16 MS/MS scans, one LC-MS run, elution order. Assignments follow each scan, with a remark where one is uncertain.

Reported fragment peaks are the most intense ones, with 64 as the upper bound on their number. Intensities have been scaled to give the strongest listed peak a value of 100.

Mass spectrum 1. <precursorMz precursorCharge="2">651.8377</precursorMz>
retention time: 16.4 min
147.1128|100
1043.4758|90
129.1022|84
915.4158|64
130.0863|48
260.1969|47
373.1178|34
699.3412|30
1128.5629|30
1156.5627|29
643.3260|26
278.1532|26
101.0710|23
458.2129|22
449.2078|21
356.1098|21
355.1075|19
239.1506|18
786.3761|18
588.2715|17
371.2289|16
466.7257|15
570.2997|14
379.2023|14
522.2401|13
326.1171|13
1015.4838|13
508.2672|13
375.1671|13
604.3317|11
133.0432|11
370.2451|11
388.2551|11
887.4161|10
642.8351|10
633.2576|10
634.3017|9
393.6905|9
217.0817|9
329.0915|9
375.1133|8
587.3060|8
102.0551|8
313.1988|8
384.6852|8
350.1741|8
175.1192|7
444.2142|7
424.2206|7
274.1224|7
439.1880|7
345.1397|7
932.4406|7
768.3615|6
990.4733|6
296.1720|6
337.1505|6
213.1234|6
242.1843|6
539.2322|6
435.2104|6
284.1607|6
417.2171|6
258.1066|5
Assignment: (+57.02)-VRQEESEQIK 70%
Observed mass: 1301.661 Da
Explained peaks:
147.1128,y1
1043.4758,b8
129.1022,a1
915.4158,b7
130.0863,y1-NH3
260.1969,y2
699.3412,b5
1128.5629,y9-H2O
1156.5627,b9
643.3260,prec-NH3^2
101.0710,imm Q
458.2129,b7^2
449.2078,b7-H2O^2
786.3761,b6
371.2289,y3-NH3
570.2997,b4
522.2401,b8^2
1015.4838,a8
604.3317,y5
370.2451,y3-H2O
388.2551,y3
887.4161,a7
642.8351,prec-H2O^2
393.6905,b6^2
217.0817,internal ES
587.3060,y5-NH3
102.0551,imm E
313.1988,b2
384.6852,b6-H2O^2
350.1741,b5^2
345.1397,internal SEQ
768.3615,b6-H2O
990.4733,y8
296.1720,b2-NH3
242.1843,y2-H2O
258.1066,internal QE

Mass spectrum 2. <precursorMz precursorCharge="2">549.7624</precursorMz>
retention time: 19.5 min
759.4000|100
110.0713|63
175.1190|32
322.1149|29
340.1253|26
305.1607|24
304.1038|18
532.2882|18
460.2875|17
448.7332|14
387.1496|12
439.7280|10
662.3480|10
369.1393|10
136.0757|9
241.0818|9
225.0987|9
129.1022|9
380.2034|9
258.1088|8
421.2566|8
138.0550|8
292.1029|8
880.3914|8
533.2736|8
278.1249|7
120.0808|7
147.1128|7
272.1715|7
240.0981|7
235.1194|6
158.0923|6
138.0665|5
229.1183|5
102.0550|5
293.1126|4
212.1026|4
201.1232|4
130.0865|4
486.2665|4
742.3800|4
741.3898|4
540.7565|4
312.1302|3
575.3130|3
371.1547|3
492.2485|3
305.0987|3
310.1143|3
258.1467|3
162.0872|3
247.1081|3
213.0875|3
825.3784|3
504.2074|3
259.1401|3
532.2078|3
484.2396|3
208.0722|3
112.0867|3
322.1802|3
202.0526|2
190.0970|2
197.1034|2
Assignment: DSHPSDALTR 99%
Bonds covered: 7 of 9; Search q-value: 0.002; Observed mass: 1097.510 Da; Specificity: one end was not made by the enzyme
Explained peaks:
759.4000,y7
110.0713,imm H
175.1190,y1
322.1149,b3-H2O
340.1253,b3
460.2875,y4
448.7332,y8^2
439.7280,y8-H2O^2
662.3480,y6
225.0987,internal SH
380.2034,y7^2
235.1194,internal HP
158.0923,y1-NH3
742.3800,y7-NH3
741.3898,y7-H2O
540.7565,prec-H2O^2
312.1302,a3
575.3130,y5
371.1547,internal PSDA
492.2485,y9^2
259.1401,y2-NH3
484.2396,internal PSDAL
112.0867,imm R-NH3
197.1034,internal SH-CO

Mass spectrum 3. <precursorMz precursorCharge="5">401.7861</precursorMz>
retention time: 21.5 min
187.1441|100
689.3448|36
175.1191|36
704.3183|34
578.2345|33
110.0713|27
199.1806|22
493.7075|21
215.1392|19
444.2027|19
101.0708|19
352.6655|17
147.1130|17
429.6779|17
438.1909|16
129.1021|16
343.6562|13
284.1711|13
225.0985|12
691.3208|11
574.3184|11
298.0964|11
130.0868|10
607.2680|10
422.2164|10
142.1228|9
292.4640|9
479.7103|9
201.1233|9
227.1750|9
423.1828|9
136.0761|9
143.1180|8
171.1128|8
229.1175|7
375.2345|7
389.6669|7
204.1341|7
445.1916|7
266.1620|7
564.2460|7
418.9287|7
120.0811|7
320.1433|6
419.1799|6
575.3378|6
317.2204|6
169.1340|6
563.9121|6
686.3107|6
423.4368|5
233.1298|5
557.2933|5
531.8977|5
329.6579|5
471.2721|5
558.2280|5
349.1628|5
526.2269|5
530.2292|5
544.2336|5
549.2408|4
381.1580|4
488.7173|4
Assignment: TLTPGGHAEHDGQPYC(+57.02)HK 90%
Bonds covered: 7 of 17; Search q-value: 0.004; Observed mass: 2003.894 Da
Explained peaks:
187.1441,a2
704.3183,y5
110.0713,imm H
493.7075,y8-H2O^2
215.1392,b2
444.2027,y3
101.0708,imm Q
352.6655,y5^2
147.1130,y1
129.1021,y1-H2O
284.1711,y2
130.0868,y1-NH3
607.2680,y4
136.0761,imm Y
266.1620,y2-H2O
564.2460,y15^3 M+1
563.9121,y15^3
349.1628,internal PGGH
549.2408,internal PGGHAE

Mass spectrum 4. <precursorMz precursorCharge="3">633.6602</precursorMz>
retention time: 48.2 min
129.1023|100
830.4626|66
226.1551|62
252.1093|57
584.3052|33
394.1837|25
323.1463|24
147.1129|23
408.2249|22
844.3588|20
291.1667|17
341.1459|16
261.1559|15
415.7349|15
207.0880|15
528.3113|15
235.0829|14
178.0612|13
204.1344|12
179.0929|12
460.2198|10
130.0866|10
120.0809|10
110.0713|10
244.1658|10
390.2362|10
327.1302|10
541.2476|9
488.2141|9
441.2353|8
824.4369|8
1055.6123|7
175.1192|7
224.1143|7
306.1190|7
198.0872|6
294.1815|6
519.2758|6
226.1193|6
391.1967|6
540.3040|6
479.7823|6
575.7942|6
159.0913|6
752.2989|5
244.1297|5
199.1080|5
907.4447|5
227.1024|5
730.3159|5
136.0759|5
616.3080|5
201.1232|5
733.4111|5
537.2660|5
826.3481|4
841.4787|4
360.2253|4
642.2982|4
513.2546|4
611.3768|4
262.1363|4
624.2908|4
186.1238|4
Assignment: (+57.02)-GHAAFTSDPKPTIEVSGK 50%; or GH(+57.02)AAFTSDPKPTIEVSGK 25%
Observed mass: 1897.959 Da
Explained peaks for the leading candidate:
129.1023,y1-H2O
830.4626,y8
226.1551,internal PK
252.1093,b2
394.1837,b4
323.1463,b3
147.1129,y1
844.3588,b8
291.1667,y3
415.7349,y8^2
528.3113,y10^2
204.1344,y2
130.0866,y1-NH3
120.0809,imm F
110.0713,imm H
390.2362,y4
541.2476,b5
441.2353,internal PTIE
824.4369,y16^2
1055.6123,y10
224.1143,a2
519.2758,y5
226.1193,internal VSG-H2O
391.1967,internal AAFT
540.3040,internal PTIEV
479.7823,y9^2
244.1297,internal VSG
199.1080,internal PT
733.4111,y7
826.3481,b8-H2O
642.2982,b6
513.2546,a5
624.2908,b6-H2O
186.1238,y2-H2O

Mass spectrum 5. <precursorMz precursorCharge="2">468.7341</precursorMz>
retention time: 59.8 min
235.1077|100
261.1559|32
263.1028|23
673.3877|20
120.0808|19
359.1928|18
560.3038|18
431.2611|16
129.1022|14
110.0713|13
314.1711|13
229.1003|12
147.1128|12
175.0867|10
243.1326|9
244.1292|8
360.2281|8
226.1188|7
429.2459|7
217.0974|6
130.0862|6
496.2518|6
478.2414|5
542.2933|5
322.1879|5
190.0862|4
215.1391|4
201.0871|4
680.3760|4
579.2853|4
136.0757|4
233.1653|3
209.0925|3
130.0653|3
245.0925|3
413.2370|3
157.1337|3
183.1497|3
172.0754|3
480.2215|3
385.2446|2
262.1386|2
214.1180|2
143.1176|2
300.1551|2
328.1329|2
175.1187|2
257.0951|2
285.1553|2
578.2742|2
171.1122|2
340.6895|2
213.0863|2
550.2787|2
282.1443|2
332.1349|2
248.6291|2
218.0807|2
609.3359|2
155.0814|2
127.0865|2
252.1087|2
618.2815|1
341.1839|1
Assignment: C(+39.99)LAIHPDK 75%
Observed mass: 935.454 Da
Explained peaks:
359.1928,y3
129.1022,y1-H2O
110.0713,imm H
229.1003,a2
147.1128,y1
244.1292,y2-H2O
130.0862,y1-NH3
496.2518,y4
478.2414,y4-H2O
322.1879,internal AIH
680.3760,y6
262.1386,y2
328.1329,b3
257.0951,b2
578.2742,b5
340.6895,y6^2
550.2787,a5
248.6291,y4^2
609.3359,y5
341.1839,y3-H2O

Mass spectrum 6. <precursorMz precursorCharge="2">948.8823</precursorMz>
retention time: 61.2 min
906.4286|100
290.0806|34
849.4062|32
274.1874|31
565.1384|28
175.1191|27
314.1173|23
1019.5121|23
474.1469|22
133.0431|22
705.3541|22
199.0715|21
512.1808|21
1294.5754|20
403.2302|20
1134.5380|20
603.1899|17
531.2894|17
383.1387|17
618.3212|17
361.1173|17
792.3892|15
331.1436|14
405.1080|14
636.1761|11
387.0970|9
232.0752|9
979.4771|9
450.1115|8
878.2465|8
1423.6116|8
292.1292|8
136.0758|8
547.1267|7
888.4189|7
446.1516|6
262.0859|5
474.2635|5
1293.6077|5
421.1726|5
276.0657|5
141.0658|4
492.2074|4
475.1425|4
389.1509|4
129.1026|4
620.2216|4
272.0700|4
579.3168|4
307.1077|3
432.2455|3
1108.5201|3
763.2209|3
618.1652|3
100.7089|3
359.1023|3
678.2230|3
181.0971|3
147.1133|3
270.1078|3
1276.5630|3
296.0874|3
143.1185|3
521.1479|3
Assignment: C(+39.99)VAC(+57.02)EC(+57.02)DLGGSSSGAEVR 70%
Observed mass: 1895.750 Da
Explained peaks:
906.4286,y10
290.0806,internal C(+57.02)E
849.4062,y9
274.1874,y2
565.1384,internal C(+57.02)EC(+57.02)D
175.1191,y1
314.1173,b3
1019.5121,y11
474.1469,b4
133.0431,imm C(cam)
705.3541,y7
1294.5754,y13
403.2302,y3
1134.5380,y12
603.1899,b5
531.2894,y5
618.3212,y6
361.1173,internal AC(+57.02)E
792.3892,y8
331.1436,internal VAC(+57.02)
405.1080,internal EC(+57.02)D
387.0970,internal EC(+57.02)D-H2O
232.0752,internal AC(+57.02)
450.1115,internal C(+57.02)EC(+57.02)
878.2465,b7
1423.6116,y14
888.4189,y10-H2O
446.1516,a4
262.0859,internal C(+57.02)E-CO
474.2635,y4
276.0657,internal C(+57.02)D
389.1509,internal C(+57.02)DL
272.0700,internal C(+57.02)E-H2O
763.2209,b6
1276.5630,y13-H2O
521.1479,internal AC(+57.02)EC(+57.02)

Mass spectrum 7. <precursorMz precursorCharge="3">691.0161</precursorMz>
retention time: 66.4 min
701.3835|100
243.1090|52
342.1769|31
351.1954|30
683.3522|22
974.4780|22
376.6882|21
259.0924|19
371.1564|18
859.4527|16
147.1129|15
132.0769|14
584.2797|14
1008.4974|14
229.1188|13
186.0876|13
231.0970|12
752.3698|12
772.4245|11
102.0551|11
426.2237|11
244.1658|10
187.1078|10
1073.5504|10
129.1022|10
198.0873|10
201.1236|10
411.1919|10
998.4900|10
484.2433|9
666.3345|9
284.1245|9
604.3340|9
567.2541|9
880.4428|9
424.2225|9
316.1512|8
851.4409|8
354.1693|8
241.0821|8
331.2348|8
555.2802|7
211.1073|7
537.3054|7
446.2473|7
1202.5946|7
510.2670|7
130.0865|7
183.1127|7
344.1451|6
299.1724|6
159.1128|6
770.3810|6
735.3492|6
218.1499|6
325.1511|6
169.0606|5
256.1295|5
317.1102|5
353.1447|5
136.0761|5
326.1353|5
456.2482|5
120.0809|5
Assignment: (+57.02)-GQVGGQVSVEVDSAPGTDLAK 60%
Observed mass: 2070.026 Da
Explained peaks:
701.3835,y7
243.1090,b2
342.1769,b3
351.1954,y7^2
683.3522,b7
974.4780,y10
371.1564,internal DSAP
859.4527,y9
147.1129,y1
584.2797,b6
229.1188,internal VE
186.0876,internal GQ
752.3698,b8-H2O
772.4245,y8
102.0551,imm E
187.1078,internal VS
1073.5504,y11
129.1022,y1-H2O
201.1236,y2-NH3
998.4900,b10
484.2433,internal PGTDL
604.3340,y6
567.2541,b6-NH3
316.1512,internal SVE
851.4409,b9-H2O
331.2348,y3
555.2802,internal PGTDLA
211.1073,internal VE-H2O
1202.5946,y12
130.0865,y1-NH3
344.1451,internal EVD
159.1128,internal VS-CO
770.3810,b8
218.1499,y2
325.1511,b3-NH3
256.1295,internal SAP
326.1353,internal EVD-H2O

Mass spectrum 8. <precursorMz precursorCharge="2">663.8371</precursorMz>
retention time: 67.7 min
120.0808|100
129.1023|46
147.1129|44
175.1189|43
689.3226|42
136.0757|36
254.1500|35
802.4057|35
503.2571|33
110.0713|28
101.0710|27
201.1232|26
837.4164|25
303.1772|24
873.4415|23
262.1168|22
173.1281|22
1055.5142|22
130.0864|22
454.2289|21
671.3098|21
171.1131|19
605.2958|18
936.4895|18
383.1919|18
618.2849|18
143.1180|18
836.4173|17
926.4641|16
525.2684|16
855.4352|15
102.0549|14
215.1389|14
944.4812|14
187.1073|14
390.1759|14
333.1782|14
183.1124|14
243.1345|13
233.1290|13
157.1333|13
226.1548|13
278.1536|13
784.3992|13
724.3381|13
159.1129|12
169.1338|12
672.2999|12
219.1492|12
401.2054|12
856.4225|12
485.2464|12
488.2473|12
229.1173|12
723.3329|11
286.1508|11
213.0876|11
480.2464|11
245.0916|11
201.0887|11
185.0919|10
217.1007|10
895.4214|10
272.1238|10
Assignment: ASLE(-18.01)AAIADAEQR 55%; or AS(-18.01)LEAAIADAEQR 30%
Observed mass: 1325.660 Da
Explained peaks for the leading candidate:
175.1189,y1
689.3226,y6
254.1500,b3-H2O
802.4057,y7
503.2571,y4
101.0710,imm Q
303.1772,y2
873.4415,y8
1055.5142,y10
454.2289,b5
671.3098,y6-H2O
383.1919,b4
618.2849,y5
926.4641,y9-H2O
525.2684,b6
855.4352,y8-H2O
102.0549,imm E
944.4812,y9
784.3992,y7-H2O
672.2999,y6-NH3
856.4225,y8-NH3
485.2464,y4-H2O
286.1508,y2-NH3

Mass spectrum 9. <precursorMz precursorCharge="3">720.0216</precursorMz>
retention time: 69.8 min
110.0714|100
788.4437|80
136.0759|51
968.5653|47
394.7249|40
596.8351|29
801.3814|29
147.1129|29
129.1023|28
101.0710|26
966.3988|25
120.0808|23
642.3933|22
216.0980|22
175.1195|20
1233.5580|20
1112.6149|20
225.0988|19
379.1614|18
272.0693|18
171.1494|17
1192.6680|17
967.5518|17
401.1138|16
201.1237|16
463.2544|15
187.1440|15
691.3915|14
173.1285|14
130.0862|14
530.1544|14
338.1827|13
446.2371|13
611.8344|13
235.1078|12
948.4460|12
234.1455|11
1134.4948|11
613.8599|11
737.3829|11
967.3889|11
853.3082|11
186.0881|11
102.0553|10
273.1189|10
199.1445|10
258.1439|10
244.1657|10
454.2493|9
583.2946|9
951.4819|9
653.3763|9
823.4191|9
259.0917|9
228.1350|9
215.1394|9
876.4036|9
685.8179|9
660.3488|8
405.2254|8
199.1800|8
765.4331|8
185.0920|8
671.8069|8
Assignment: C(+57.02)Q(-17.03)EEVSHIPAVHPGSFRPK 75%
Observed mass: 2157.043 Da
Explained peaks:
110.0714,imm H
788.4437,y7
394.7249,y7^2
596.8351,y11^2
147.1129,y1
129.1023,y1-H2O
966.3988,b8
120.0808,imm F
1233.5580,b11
225.0988,internal SH
272.0693,b2
1192.6680,y11
401.1138,b3
463.2544,y8^2
691.3915,y6
130.0862,y1-NH3
530.1544,b4
338.1827,internal SHI
235.1078,internal SF
1134.4948,b10
853.3082,b7
102.0553,imm E
244.1657,y2
454.2493,y8-H2O^2
653.3763,y12^2
259.0917,internal EE
685.8179,b12^2
405.2254,internal PAVH

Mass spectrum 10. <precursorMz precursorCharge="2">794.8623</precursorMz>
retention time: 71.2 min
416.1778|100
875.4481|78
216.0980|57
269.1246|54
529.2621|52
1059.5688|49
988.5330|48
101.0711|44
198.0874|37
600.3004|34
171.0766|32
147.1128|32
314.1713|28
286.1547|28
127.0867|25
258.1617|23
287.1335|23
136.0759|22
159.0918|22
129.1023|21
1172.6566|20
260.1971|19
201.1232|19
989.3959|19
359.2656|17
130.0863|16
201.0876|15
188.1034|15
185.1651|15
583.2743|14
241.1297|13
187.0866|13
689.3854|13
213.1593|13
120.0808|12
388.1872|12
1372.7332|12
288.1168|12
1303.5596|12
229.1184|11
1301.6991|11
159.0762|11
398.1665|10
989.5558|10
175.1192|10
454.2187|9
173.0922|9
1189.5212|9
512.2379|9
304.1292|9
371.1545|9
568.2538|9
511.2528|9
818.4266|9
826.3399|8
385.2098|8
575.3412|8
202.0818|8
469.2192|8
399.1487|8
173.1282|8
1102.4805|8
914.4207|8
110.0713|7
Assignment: VWNSIYEENC(+57.02)FK 98%
Bonds covered: 7 of 11; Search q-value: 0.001; Observed mass: 1587.710 Da
Explained peaks:
147.1128,y1
286.1547,b2
258.1617,a2
136.0759,imm Y
159.0918,imm W
129.1023,y1-H2O
989.3959,y7
130.0863,y1-NH3
120.0808,imm F
1303.5596,y10
1189.5212,y9
568.2538,y4
826.3399,y6
469.2192,b4-H2O
1102.4805,y8

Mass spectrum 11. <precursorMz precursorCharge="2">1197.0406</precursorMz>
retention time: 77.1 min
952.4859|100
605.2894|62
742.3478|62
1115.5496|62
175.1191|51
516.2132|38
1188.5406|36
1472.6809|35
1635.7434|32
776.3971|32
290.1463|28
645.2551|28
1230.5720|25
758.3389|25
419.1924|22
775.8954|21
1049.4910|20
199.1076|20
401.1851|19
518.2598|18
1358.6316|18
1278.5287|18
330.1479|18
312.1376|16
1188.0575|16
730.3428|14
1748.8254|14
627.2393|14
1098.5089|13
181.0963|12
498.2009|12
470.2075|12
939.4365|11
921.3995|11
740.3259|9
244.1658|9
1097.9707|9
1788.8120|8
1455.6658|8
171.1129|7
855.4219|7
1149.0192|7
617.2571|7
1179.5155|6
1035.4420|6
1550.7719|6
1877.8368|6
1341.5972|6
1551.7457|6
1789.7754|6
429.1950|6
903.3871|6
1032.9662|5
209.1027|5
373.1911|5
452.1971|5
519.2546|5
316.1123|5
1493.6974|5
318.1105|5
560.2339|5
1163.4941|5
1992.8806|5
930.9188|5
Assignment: PTMADELYNQDYPIHSVEDR 99%
Bonds covered: 17 of 19; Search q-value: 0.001; Observed mass: 2392.067 Da
Explained peaks:
952.4859,y8
605.2894,y5
742.3478,y6
1115.5496,y9
175.1191,y1
516.2132,b5
1472.6809,y12
1635.7434,y13
290.1463,y2
645.2551,b6
1230.5720,y10
758.3389,b7
419.1924,y3
199.1076,b2
401.1851,b4
518.2598,y4
1358.6316,y11
1278.5287,b11
330.1479,b3
312.1376,b3-H2O
730.3428,a7
1748.8254,y14
627.2393,b6-H2O
181.0963,b2-H2O
498.2009,b5-H2O
939.4365,y15^2
921.3995,b8
740.3259,b7-H2O
171.1129,a2
617.2571,a6
1035.4420,b9
1341.5972,y11-NH3
429.1950,internal ADEL
903.3871,b8-H2O
373.1911,a4
519.2546,internal LYNQ
316.1123,internal ADE
318.1105,internal MAD
1163.4941,b10
1992.8806,y16
930.9188,y15-NH3^2

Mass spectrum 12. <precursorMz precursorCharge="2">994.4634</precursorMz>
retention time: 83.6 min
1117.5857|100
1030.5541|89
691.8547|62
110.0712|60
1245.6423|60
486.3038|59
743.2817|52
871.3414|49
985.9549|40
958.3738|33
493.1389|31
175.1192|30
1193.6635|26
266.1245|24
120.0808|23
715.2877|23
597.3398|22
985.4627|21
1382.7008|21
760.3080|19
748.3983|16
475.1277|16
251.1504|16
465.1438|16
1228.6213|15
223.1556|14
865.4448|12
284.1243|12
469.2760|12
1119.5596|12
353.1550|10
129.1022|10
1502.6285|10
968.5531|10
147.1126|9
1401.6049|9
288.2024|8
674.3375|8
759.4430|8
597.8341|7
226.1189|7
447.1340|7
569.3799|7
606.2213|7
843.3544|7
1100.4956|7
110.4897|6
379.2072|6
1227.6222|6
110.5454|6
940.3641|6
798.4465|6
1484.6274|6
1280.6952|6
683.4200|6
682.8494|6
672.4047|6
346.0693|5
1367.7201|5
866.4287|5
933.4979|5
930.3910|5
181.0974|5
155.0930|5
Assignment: C(+39.99)DSFLHQSPSSSSVPTLR 75%
Observed mass: 1986.912 Da
Explained peaks:
1117.5857,y11
1030.5541,y10
691.8547,y13^2
110.0712,imm H
1245.6423,y12
486.3038,y4
743.2817,b6
871.3414,b7
985.9549,prec-NH3^2
958.3738,b8
493.1389,b4
175.1192,y1
266.1245,internal HQ
120.0808,imm F
715.2877,a6
985.4627,prec-H2O^2
1382.7008,y13
748.3983,y14^2
475.1277,b4-H2O
251.1504,internal LH
465.1438,a4
1228.6213,y12-NH3
223.1556,internal LH-CO
865.4448,y16^2
469.2760,y4-NH3
353.1550,internal HQS
1502.6285,b14
288.2024,y2
759.4430,y7
606.2213,b5
379.2072,internal LHQ
1227.6222,y12-H2O
940.3641,b8-H2O
682.8494,y13-H2O^2
672.4047,y6
346.0693,b3
933.4979,y9

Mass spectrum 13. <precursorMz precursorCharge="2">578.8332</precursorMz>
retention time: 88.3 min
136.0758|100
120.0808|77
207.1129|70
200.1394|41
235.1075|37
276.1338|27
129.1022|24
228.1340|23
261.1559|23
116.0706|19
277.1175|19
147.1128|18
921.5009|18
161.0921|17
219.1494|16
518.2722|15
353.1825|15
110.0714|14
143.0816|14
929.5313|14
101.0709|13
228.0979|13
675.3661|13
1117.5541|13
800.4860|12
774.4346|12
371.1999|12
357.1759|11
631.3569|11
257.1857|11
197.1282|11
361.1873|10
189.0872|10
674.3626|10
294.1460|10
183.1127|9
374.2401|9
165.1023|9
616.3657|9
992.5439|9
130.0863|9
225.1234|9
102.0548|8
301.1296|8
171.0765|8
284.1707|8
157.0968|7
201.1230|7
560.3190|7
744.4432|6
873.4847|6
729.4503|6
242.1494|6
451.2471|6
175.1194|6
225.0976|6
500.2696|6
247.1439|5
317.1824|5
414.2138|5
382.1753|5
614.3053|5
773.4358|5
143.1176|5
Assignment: NLEAIVQEIK 99%
Bonds covered: 5 of 9; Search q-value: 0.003; Observed mass: 1155.652 Da
Explained peaks:
200.1394,a2
129.1022,y1-H2O
228.1340,b2
147.1128,y1
929.5313,y8
101.0709,imm Q
800.4860,y7
357.1759,b3
616.3657,y5
992.5439,b9-H2O
130.0863,y1-NH3
102.0548,imm E
729.4503,y6
500.2696,y4-NH3

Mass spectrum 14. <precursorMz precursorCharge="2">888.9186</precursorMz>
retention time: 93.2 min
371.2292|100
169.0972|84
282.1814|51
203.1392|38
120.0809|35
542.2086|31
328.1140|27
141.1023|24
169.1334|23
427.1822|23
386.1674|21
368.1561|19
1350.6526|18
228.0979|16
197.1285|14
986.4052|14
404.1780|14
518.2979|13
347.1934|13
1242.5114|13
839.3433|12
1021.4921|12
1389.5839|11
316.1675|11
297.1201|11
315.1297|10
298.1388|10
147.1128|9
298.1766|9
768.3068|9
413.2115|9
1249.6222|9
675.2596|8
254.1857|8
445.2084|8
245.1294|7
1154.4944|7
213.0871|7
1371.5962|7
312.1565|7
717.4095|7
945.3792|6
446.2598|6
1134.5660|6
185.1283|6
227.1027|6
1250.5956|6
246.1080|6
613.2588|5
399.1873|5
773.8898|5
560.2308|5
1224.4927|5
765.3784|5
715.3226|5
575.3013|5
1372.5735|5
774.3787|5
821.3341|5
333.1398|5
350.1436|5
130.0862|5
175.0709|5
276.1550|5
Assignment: DDPVTN(+0.98)LNNAFEVAEK 98%
Bonds covered: 9 of 15; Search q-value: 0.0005; Observed mass: 1775.823 Da
Explained peaks:
120.0809,imm F
328.1140,b3
427.1822,b4
1350.6526,y12
347.1934,y3
1021.4921,y9
147.1128,y1
298.1766,internal PVT
413.2115,internal LNNA
312.1565,internal DPV
446.2598,y4
399.1873,a4
773.8898,y14^2
765.3784,y14-NH3^2
575.3013,y5
130.0862,y1-NH3
276.1550,y2

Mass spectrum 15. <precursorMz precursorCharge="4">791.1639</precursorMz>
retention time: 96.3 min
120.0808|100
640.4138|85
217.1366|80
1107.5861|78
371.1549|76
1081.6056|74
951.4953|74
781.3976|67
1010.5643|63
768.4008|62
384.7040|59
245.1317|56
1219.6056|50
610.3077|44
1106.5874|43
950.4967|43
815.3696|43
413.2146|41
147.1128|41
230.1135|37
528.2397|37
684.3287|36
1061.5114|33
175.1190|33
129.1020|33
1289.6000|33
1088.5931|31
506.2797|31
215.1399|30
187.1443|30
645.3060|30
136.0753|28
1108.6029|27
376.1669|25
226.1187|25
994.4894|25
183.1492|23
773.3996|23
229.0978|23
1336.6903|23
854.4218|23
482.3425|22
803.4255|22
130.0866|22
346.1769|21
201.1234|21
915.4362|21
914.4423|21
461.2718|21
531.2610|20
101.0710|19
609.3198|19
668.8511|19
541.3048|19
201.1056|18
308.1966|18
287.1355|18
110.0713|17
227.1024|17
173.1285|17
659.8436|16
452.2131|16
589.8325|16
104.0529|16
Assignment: HISPAFQPPLPPTDGSTVVPAGPEPPPQSSR isolated at M+1 90%
Bonds covered: 9 of 30; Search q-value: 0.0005; Observed mass: 3160.626 Da (M+1 peak)
Explained peaks:
120.0808,imm F
371.1549,internal PTDG
781.3976,b7
768.4008,y7
384.7040,y7^2
1219.6056,y12
610.3077,y12^2
175.1190,y1
1088.5931,b10
506.2797,b5
226.1187,internal PAG
994.4894,y9
803.4255,y16^2
101.0710,imm Q
308.1966,internal PPL
110.0713,imm H
659.8436,y13^2
452.2131,internal PAGPE

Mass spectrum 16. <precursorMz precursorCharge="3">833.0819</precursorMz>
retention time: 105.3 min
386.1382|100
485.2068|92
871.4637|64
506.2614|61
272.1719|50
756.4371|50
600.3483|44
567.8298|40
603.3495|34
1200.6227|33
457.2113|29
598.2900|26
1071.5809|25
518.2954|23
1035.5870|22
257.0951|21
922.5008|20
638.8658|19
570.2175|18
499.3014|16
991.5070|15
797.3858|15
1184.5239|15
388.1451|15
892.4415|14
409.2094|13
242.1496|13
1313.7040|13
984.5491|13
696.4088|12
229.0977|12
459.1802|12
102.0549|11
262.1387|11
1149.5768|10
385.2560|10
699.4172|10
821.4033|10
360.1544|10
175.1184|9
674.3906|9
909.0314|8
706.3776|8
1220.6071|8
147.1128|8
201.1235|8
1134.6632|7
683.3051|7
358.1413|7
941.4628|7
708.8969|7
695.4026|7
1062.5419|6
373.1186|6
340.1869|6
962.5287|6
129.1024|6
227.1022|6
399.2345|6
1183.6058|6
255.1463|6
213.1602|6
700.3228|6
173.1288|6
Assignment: C(+39.99)LEVLQASDNAIESLDGVTNLPR 75%
Observed mass: 2496.224 Da
Explained peaks:
386.1382,b3
485.2068,b4
871.4637,y8
272.1719,y2
756.4371,y7
600.3483,y5
1200.6227,y11
457.2113,a4
598.2900,b5
1071.5809,y10
257.0951,b2
499.3014,y4
797.3858,b7
1184.5239,b11
388.1451,internal ASDN
242.1496,internal LQ
1313.7040,y12
984.5491,y9
229.0977,a2
102.0549,imm E
385.2560,y3
699.4172,y6
175.1184,y1
201.1235,internal SL
358.1413,a3
941.4628,y18-H2O^2
1183.6058,y11-NH3
255.1463,y2-NH3
213.1602,internal VL
173.1288,internal SL-CO

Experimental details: Species in the dataset: Homo sapiens and Mus musculus. Recorded for this sample: material: pancreatic islets. Proteins were digested with trypsin. MS instrument: Q Exactive | fragmentation: HCD.